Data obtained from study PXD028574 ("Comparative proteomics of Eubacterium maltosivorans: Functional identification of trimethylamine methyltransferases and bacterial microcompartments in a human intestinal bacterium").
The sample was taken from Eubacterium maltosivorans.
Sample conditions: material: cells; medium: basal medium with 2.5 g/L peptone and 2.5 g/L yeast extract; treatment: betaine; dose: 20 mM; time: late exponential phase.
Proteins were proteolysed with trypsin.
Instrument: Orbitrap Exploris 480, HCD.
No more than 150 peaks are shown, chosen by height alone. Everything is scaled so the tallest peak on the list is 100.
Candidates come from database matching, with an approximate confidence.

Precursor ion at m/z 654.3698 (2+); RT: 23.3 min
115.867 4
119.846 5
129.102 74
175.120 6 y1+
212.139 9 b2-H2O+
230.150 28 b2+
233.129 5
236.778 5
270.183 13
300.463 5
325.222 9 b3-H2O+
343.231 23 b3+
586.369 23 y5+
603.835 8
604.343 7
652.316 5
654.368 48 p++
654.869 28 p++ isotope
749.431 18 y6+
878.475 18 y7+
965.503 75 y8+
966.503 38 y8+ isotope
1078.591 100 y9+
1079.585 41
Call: TKLSEYGLQLR (confidence 99%)
Mods: none
Elemental formula: C58H98N16O18
Backbone bonds with an ion: 6 of 10
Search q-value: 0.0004
From protein: Small ribosomal subunit protein uS4 (rpsD, A0A4P9CAH6)
Organism: Eubacterium maltosivorans
Neutral mass: 1306.725 Da
Order taken from the database: T1-K2, G7-L10